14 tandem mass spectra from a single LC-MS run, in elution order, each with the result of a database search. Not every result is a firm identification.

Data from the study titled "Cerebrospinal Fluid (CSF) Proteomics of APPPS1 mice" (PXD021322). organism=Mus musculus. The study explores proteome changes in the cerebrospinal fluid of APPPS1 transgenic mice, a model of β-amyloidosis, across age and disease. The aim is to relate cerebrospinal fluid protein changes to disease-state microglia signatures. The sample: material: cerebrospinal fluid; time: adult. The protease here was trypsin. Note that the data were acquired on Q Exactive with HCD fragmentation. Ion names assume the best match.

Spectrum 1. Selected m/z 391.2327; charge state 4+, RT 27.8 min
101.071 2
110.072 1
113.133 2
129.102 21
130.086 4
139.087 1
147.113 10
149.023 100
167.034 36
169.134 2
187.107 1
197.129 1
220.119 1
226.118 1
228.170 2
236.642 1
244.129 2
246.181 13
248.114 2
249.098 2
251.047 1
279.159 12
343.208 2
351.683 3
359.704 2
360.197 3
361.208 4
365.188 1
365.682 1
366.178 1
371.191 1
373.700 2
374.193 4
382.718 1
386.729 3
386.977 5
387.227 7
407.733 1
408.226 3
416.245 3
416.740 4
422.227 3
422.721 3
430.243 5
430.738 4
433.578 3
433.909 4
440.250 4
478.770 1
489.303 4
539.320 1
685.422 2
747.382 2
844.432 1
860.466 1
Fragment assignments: 147.113 is y_1 +K, 246.181 is y_2 +V, 361.208 is y_3 +D, 489.303 is y_4 +K, 685.422 is y_6 +PV, 129.102 is y_1-H2O, 130.086 is y_1-NH3, 228.170 is y_2-H2O, 236.642 is y_4-NH3 2+, 248.114 is b_2-H2O, 249.098 is b_2-NH3, 747.382 is b_6-NH3, 373.700 is b_6-H2O 2+, 374.193 is b_6-NH3 2+, 860.466 is b_7-NH3, 430.243 is b_7-H2O 2+, 430.738 is b_7-NH3 2+, 478.770 is b_8-H2O 2+, 101.071 is a_1, 386.729 is precursor-H2O 4+, 386.977 is precursor-NH3 4+, 371.191 is int. EQL, 440.250 is int. PVKD, 539.320 is int. PVKDV, 110.072 is imm(H), 387.227 is precursor-NH3 4+ 13C
Sequence: QHKEQLLPVKDVK
Confidence: 0.90
Intensity explained: 35%
Cleavages seen: 5 of 12
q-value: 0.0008
Measured neutral mass: 1560.902 Da
Order not fixed by the main ion series: Q1-L7, P8-V9

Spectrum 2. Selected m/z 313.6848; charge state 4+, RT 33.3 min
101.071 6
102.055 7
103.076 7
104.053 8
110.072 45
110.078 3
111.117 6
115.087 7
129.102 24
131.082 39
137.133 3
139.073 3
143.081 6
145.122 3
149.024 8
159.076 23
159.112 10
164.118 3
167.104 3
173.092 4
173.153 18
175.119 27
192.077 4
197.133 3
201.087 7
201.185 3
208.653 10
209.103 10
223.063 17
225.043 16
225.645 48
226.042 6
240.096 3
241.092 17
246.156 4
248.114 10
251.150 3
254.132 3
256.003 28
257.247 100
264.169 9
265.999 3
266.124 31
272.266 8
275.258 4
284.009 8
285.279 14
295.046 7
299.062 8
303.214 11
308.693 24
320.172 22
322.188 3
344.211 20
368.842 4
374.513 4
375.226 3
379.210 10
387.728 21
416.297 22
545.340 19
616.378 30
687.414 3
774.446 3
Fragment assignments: 175.119 is y_1 +R, 303.214 is y_2 +K, 416.297 is y_3 +L, 208.653 is y_3 2+, 545.340 is y_4 +E, 616.378 is y_5 +A, 308.693 is y_5 2+, 687.414 is y_6 +A, 344.211 is y_6 2+, 774.446 is y_7 +S, 387.728 is y_7 2+, 375.226 is y_10 3+ +HLV, 266.124 is b_3 +GAH, 379.210 is b_4 +L, 264.169 is y_4-H2O 2+, 248.114 is b_3-H2O, 101.071 is a_2, 322.188 is int. AHL, 102.055 is imm(E), 110.072 is imm(H)
Sequence: GAHLVSAAELKR
Confidence: 0.99
Intensity explained: 37%
Cleavages seen: 10 of 11
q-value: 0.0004
Protein match: Sushi domain containing 5 (Susd5, G3UW60)
Protein positions: 61-72
Measured neutral mass: 1250.710 Da
Order not fixed by the main ion series: G1-A2

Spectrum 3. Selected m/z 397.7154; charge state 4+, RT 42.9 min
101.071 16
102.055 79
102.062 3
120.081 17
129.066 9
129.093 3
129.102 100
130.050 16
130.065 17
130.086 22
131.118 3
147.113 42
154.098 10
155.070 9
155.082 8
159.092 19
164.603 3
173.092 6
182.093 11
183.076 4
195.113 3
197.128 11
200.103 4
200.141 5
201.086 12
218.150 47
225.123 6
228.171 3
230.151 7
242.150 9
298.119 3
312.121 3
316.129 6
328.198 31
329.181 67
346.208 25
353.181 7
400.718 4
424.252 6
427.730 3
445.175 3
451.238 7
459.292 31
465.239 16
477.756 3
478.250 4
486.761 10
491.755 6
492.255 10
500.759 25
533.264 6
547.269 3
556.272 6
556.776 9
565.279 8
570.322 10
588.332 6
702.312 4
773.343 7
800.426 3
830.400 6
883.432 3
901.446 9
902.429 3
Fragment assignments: 147.113 is y_1 +K, 218.150 is y_2 +A, 346.208 is y_3 +Q, 459.292 is y_4 +L, 230.151 is y_4 2+, 588.332 is y_5 +E, 228.171 is b_2 +VK, 800.426 is b_6, 400.718 is b_6 2+, 465.239 is b_7 2+ +E, 500.759 is b_8 2+ +A, 565.279 is b_9 2+ +E, 129.102 is y_1-H2O, 130.086 is y_1-NH3, 200.141 is y_2-H2O, 328.198 is y_3-H2O, 329.181 is y_3-NH3, 570.322 is y_5-H2O, 491.755 is b_8-H2O 2+, 556.272 is b_9-H2O 2+, 173.092 is int. EA-CO, 183.076 is int. EA-H2O, 200.103 is int. QA, 201.086 is int. EA, 242.150 is int. LQ, 298.119 is int. EW-H2O, 316.129 is int. EW, 101.071 is imm(Q), 102.055 is imm(E), 159.092 is imm(W), 556.776 is b_9-H2O 2+ 13C
Sequence: VKKEWEEAELQAK
Confidence: 0.99
Intensity explained: 74%
Cleavages seen: 8 of 12
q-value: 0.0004
Measured neutral mass: 1586.832 Da
Order not fixed by the main ion series: V1-K2, K3-E6

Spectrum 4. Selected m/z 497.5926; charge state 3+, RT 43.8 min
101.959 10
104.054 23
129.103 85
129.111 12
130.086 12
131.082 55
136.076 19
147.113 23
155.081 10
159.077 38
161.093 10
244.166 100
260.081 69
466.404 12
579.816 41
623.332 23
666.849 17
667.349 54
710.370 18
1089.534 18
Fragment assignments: 147.113 is y_1 +K, 244.166 is y_2 +P, 579.816 is y_11 2+, 623.332 is y_12 2+ +S, 666.849 is y_13 2+ +S, 710.370 is y_14 2+ +S, 159.077 is b_2 +AS, 129.103 is y_1-H2O, 130.086 is y_1-NH3, 131.082 is a_2, 104.054 is imm(M)
Sequence: ASSSGATRAVEVMPK
Confidence: 0.90
Intensity explained: 67%
Cleavages seen: 6 of 14
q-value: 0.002
Measured neutral mass: 1489.756 Da
Order not fixed by the main ion series: G5-M13

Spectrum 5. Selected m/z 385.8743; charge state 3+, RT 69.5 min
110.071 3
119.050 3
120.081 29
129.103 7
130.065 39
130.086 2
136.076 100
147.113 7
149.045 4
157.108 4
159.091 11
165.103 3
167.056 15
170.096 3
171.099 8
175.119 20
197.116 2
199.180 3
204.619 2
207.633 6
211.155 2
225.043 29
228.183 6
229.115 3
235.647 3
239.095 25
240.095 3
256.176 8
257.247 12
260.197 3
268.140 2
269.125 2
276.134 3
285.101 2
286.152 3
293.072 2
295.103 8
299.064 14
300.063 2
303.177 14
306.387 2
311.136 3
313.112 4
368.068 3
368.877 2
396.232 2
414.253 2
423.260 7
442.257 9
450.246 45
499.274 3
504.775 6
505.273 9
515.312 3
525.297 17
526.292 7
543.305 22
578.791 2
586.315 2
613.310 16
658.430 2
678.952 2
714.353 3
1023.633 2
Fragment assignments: 175.119 is y_1 +R, 303.177 is y_2 +Q, 450.246 is y_3 +F, 613.310 is y_4 +Y, 714.353 is y_5 +T, 256.176 is b_2 +RV, 442.257 is b_3 +W, 543.305 is b_4 +T, 157.108 is y_1-H2O, 286.152 is y_2-NH3, 120.081 is b_2-NH3 2+, 525.297 is b_4-H2O, 228.183 is a_2, 515.312 is a_4, 276.134 is int. FQ, 311.136 is int. YF, 136.076 is imm(Y), 159.091 is imm(W)
Sequence: RVWTYFQR
Confidence: 0.99
Intensity explained: 53%
Cleavages seen: 6 of 7
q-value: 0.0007
Protein match: Autotaxin (Enpp2, Q9R1E6)
Protein positions: 710-717
Measured neutral mass: 1154.601 Da
Order not fixed by the main ion series: R1-V2

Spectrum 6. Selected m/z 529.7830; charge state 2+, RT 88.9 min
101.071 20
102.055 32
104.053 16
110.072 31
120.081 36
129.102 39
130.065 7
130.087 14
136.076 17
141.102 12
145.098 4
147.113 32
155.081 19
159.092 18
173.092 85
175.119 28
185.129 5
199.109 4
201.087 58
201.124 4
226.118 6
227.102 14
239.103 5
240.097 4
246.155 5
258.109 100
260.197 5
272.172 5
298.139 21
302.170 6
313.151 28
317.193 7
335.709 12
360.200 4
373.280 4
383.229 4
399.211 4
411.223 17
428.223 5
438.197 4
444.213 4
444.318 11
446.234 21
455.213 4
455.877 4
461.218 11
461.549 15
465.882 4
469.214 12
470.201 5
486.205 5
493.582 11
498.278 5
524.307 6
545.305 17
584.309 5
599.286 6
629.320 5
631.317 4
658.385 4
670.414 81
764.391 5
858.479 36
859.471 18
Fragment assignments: 147.113 is y_1 +K, 260.197 is y_2 +L, 373.280 is y_3 +I, 444.318 is y_4 +A, 670.414 is y_6 +PE, 335.709 is y_6 2+, 858.479 is y_8 +GM, 201.087 is b_2 +AE, 258.109 is b_3 +G, 486.205 is b_5 +MP, 129.102 is y_1-H2O, 130.087 is y_1-NH3, 240.097 is b_3-H2O, 173.092 is a_2, 185.129 is int. AI, 199.109 is int. PE-CO, 227.102 is int. PE, 298.139 is int. PEA, 411.223 is int. PEAI, 524.307 is int. PEAIL, 102.055 is imm(E), 104.053 is imm(M)
Sequence: AEGMPEAILK
Confidence: 0.99
Intensity explained: 58%
Cleavages seen: 8 of 9
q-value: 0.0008
Protein match: Inter-alpha-trypsin inhibitor heavy chain H5 (Itih5, Q8BJD1)
Protein positions: 871-880
Measured neutral mass: 1057.551 Da
Order not fixed by the main ion series: A1-E2

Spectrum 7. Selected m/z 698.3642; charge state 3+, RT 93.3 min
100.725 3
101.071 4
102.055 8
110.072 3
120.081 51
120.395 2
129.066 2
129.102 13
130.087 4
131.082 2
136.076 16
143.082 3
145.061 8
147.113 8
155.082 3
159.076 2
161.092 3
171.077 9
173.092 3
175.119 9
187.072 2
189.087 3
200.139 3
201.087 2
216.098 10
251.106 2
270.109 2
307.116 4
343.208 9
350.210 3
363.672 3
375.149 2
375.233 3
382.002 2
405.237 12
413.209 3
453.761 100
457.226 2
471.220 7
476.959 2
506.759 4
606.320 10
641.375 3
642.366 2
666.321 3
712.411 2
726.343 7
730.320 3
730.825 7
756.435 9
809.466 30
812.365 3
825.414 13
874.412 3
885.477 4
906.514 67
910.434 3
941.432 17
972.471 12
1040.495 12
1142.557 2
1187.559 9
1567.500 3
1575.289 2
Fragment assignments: 175.119 is y_1 +R, 343.208 is y_3 +PA, 641.375 is y_6 +NAL, 712.411 is y_7 +A, 809.466 is y_8 +P, 405.237 is y_8 2+, 906.514 is y_9 +P, 453.761 is y_9 2+, 145.061 is b_2 +SG, 216.098 is b_3 +A, 941.432 is b_10, 471.220 is b_10 2+, 1040.495 is b_11 +V, 1187.559 is b_12 +F, 129.066 is int. GA, 155.082 is int. PG, 173.092 is int. EA-CO, 201.087 is int. EA, 270.109 is int. PGD, 101.071 is imm(Q), 102.055 is imm(E), 120.081 is imm(F)
Sequence: SGAPGDKEAQVFPPANALPAR
Confidence: 0.99
Intensity explained: 66%
Cleavages seen: 10 of 20
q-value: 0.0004
Protein match: Phosphoinositide-3-kinase-interacting protein 1 (Pik3ip1, Q7TMJ8)
Protein positions: 121-141
Measured neutral mass: 2092.071 Da
Order not fixed by the main ion series: S1-G2, P4-Q10, N16-L18, P19-A20

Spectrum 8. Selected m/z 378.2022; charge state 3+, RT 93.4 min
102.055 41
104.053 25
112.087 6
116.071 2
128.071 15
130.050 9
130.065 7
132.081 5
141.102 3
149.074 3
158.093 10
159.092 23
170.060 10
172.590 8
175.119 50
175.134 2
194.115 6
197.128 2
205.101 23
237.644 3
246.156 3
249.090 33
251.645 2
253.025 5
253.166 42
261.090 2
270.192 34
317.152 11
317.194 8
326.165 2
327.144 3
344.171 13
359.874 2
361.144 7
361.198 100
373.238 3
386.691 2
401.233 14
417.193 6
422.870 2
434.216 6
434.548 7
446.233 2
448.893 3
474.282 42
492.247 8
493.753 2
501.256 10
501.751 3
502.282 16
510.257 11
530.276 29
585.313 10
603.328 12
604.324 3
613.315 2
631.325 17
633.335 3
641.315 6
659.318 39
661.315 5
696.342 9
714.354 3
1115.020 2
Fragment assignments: 175.119 is y_1 +R, 361.198 is y_2 +W, 474.282 is y_3 +L, 237.644 is y_3 2+, 603.328 is y_4 +E, 510.257 is y_7 2+ +RME, 270.192 is b_2 +LR, 401.233 is b_3 +M, 530.276 is b_4 +E, 659.318 is b_5 +E, 158.093 is y_1-NH3, 344.171 is y_2-NH3, 172.590 is y_2-NH3 2+, 585.313 is y_4-H2O, 714.354 is y_5-H2O, 501.256 is y_7-H2O 2+, 253.166 is b_2-NH3, 373.238 is a_3, 502.282 is a_4, 631.325 is a_5, 261.090 is int. ME, 417.193 is int. RME, 102.055 is imm(E), 104.053 is imm(M), 112.087 is imm(R-NH3), 159.092 is imm(W)
Sequence: LRMEELWR
Confidence: 0.99
Intensity explained: 71%
Cleavages seen: 7 of 7
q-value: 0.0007
Protein match: Lysosomal alpha-mannosidase (Man2b1, O09159)
Protein positions: 233-240
Measured neutral mass: 1131.585 Da
Order not fixed by the main ion series: none

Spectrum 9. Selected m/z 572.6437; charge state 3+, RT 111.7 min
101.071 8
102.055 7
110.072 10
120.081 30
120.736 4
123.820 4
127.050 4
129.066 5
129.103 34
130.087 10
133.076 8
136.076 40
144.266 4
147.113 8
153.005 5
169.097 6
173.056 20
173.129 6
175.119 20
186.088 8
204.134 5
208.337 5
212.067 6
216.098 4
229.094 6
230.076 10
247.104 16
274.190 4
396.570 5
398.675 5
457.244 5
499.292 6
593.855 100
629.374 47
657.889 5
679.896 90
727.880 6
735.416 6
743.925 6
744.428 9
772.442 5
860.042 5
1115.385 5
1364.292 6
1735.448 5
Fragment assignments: 175.119 is y_1 +R, 274.190 is y_2 +V, 593.855 is y_10 2+, 629.374 is y_11 2+ +A, 679.896 is y_12 2+ +T, 743.925 is y_13 2+ +Q, 772.442 is y_14 2+ +G, 173.056 is b_2 +DG, 230.076 is b_3 +G, 735.416 is y_13-NH3 2+, 212.067 is b_3-H2O, 169.097 is int. AP, 186.088 is int. GQ, 101.071 is imm(Q), 120.081 is imm(F), 744.428 is y_13 2+ 13C
Sequence: DGGQTAPASIRLFQVR
Confidence: 0.90
Intensity explained: 61%
Cleavages seen: 7 of 15
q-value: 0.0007
Protein match: Gelsolin (Gsn, P13020)
Protein positions: 552-567
Measured neutral mass: 1714.909 Da
Order not fixed by the main ion series: D1-G2, P7-Q14

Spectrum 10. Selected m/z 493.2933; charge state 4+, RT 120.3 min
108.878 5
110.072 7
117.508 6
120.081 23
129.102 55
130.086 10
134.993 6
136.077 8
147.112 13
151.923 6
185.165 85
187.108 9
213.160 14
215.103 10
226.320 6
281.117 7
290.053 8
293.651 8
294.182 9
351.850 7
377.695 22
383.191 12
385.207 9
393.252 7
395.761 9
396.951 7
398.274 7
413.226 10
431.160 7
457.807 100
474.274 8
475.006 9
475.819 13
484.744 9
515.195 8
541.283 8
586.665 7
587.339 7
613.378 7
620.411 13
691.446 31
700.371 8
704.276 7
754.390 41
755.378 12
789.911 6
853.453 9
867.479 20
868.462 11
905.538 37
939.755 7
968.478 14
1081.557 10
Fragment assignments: 147.112 is y_1 +K, 294.182 is y_2 +F, 393.252 is y_3 +V, 620.411 is y_5 +VK, 691.446 is y_6 +A, 395.761 is y_7 2+ +V, 905.538 is y_8 +D, 586.665 is y_17 3+, 213.160 is b_2 +VL, 129.102 is y_1-H2O, 130.086 is y_1-NH3, 185.165 is a_2, 383.191 is int. PAVD, 385.207 is int. AVDV, 398.274 is int. VAVK, 120.081 is imm(F)
Sequence: VLDAVRGSPAVDVAVKVFK
Confidence: 0.90
Intensity explained: 43%
Cleavages seen: 8 of 18
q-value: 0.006
Protein match: Transthyretin (Ttr, P07309)
Protein positions: 36-54
Measured neutral mass: 1969.144 Da
Order not fixed by the main ion series: V1-L2, D3-V11, V15-K16

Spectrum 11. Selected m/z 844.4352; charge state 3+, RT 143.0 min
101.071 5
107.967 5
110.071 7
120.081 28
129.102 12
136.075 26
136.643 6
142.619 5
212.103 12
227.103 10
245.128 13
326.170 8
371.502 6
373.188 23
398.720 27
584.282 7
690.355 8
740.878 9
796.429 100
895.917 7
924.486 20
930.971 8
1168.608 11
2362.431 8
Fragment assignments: 796.429 is y_7, 398.720 is y_7 2+, 924.486 is y_8 +Q, 1168.608 is y_10 +PF, 690.355 is y_12 2+ +PN, 740.878 is y_13 2+ +T, 326.170 is b_3 +LDP, 212.103 is int. PN, 227.103 is int. PE, 245.128 is int. PF, 373.188 is int. PFQ, 584.282 is int. PNPFQ, 101.071 is imm(Q), 120.081 is imm(F)
Sequence: LDPEVQQQLTPNPFQPGPEQLR
Confidence: 0.90
Intensity explained: 76%
Cleavages seen: 6 of 21
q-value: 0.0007
Protein match: Cell growth regulator with EF hand domain protein 1 (Cgref1, Q8R1U2)
Protein positions: 30-51
Measured neutral mass: 2530.284 Da
Order not fixed by the main ion series: L1-P3, E4-L9, P11-N12, P13-F14, P16-R22

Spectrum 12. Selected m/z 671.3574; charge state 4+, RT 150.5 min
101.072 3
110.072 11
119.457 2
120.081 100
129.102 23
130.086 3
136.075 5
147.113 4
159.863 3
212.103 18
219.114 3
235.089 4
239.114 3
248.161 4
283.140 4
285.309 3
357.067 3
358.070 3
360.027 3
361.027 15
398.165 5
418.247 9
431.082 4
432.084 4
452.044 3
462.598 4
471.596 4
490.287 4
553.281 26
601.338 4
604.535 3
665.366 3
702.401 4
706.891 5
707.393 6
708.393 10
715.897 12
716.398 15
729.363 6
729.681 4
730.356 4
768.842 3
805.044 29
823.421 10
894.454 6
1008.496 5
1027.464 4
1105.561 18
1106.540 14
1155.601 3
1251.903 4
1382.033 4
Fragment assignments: 147.113 is y_1 +K, 248.161 is y_2 +T, 490.287 is y_4 +EI, 708.393 is y_6 +FA, 823.421 is y_7 +D, 894.454 is y_8 +A, 1008.496 is y_9 +N, 1105.561 is y_10 +P, 553.281 is y_10 2+, 219.114 is b_2 +AF, 418.247 is b_4 +KA, 601.338 is b_11 2+, 665.366 is b_12 2+ +Q, 715.897 is b_13 2+ +T, 129.102 is y_1-H2O, 130.086 is y_1-NH3, 706.891 is b_13-H2O 2+, 707.393 is b_13-NH3 2+, 212.103 is int. PN, 283.140 is int. PNA, 398.165 is int. PNAD, 101.072 is imm(Q), 120.081 is imm(F), 716.398 is b_13 2+ 13C
Sequence: AFKAWAVARLSQTFPNADFAEITK
Confidence: 0.99
Intensity explained: 66%
Cleavages seen: 13 of 23
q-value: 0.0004
Protein match: Albumin (Alb, P07724)
Protein positions: 234-257
Measured neutral mass: 2681.400 Da
Order not fixed by the main ion series: A1-F2, K3-A4, W5-S11, F19-A20, E21-I22

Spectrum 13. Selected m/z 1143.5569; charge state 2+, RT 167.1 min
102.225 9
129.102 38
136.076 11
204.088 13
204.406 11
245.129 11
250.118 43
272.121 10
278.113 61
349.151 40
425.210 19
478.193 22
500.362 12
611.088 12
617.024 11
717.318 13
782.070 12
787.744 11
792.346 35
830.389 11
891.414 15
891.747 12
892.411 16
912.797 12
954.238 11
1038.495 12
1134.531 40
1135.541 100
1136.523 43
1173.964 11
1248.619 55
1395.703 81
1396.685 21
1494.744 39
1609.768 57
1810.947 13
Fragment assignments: 425.210 is y_3 +YSR, 717.318 is y_5 +YE, 830.389 is y_6 +L, 1135.541 is y_9 +GTF, 1248.619 is y_10 +L, 1395.703 is y_11 +F, 1494.744 is y_12 +V, 1609.768 is y_13 +D, 278.113 is b_2 +NY, 349.151 is b_3 +A, 478.193 is b_4 +E, 792.346 is b_7 +AKD, 891.414 is b_8 +V, 1038.495 is b_9 +F, 245.129 is y_2-NH3, 250.118 is a_2, 1134.531 is precursor-H2O 2+, 272.121 is int. AEA, 136.076 is imm(Y), 892.411 is b_8 13C
Sequence: NYAEAKDVFLGTFLYEYSR
Confidence: 0.99
Intensity explained: 73%
Cleavages seen: 11 of 18
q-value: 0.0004
Protein match: Albumin (Alb, P07724)
Protein positions: 342-360
Measured neutral mass: 2285.099 Da
Order not fixed by the main ion series: N1-Y2, A5-K6, G11-F13, Y15-E16, Y17-R19

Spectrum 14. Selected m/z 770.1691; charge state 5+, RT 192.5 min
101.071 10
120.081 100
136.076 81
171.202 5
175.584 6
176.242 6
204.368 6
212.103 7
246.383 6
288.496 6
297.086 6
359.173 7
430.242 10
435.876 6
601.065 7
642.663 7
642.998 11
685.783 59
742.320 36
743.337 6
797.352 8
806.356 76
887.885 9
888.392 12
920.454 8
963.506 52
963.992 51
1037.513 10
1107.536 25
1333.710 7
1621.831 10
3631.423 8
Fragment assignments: 1107.536 is y_10, 1333.710 is y_12 +LL, 963.506 is y_17 2+, 642.663 is y_17 3+, 685.783 is b_11 2+, 742.320 is b_12 2+ +L, 806.356 is b_13 2+ +Q, 887.885 is b_14 2+ +Y, 359.173 is b_6-H2O 2+, 797.352 is b_13-H2O 2+, 212.103 is int. NP, 101.071 is imm(Q), 120.081 is imm(F), 136.076 is imm(Y), 642.998 is y_17 3+ 13C, 888.392 is b_14 2+ 13C
Sequence: TNPHREDDFEELQYFPNFYALLTSIDSEKEAK
Confidence: 0.60
Lower-ranked matches: something else - 0.40
Measured neutral mass: 3845.809 Da